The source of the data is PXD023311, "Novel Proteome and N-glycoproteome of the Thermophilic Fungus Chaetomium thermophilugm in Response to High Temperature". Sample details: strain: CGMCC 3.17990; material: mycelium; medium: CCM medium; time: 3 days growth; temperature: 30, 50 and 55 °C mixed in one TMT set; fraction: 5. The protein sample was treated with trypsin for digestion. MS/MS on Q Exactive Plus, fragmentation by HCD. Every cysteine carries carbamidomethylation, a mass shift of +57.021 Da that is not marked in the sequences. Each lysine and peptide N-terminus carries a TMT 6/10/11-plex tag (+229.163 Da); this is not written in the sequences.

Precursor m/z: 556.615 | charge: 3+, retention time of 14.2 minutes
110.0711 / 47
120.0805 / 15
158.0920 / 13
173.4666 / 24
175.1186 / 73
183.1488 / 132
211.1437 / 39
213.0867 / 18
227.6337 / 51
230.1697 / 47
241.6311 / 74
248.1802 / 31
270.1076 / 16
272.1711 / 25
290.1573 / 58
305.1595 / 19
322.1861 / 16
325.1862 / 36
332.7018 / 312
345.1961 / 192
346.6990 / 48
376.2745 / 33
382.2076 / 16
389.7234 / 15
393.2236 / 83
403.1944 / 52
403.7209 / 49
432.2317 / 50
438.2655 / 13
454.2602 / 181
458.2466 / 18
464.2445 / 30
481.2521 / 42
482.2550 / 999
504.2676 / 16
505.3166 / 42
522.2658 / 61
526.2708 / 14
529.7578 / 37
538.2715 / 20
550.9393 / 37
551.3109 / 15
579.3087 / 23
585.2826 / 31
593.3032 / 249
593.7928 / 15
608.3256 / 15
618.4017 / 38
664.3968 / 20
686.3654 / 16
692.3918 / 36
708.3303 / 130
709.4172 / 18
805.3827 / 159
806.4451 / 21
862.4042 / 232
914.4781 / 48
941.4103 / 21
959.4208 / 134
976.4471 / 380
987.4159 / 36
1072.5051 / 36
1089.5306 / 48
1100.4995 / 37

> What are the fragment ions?
y1 +R (175.12) | y2 +F (322.19) | y3 +A (393.22) | y4 +E (522.27) | y5 +A (593.30) | y6 +D (708.33) | y7 +P (805.38) | y7++ (403.19) | y8 +G (862.40) | y9 +N (976.45) | y10 +L (1089.53) | y11++ +P (593.79) | b1 +D (345.20) | b2 +H (482.26) | b2++ (241.63) | b3 +P (579.31) | b3++ (290.16) | b4 +L (692.39) | b4++ (346.70) | b5++ +N (403.72) | b6++ +G (432.23) | b8++ +PD (538.27) | y1-NH3 (158.09) | y2-NH3 (305.16) | y9-NH3 (959.42) | y10-NH3 (1072.51) | y11-NH3++ (585.28) | b2-H2O (464.24) | b8-NH3++ (529.76) | a2 (454.26) | a3 (551.31) | a4 (664.40) | precursor-NH3+++ (550.94) | int(PL-CO) (183.15) | int(PL) (211.14) | int(PD) (213.09) | int(GPD) (270.11) | int(PLN) (325.19) | int(PLNG) (382.21) | H immonium (110.07) | F immonium (120.08) | tag ion (230.17)

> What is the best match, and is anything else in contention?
{"DHPLNGPDAEAFR": 0.99}

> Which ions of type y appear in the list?
y1, y2, y3, y4, y5, y6, y7, y8, y9, y10 and y11.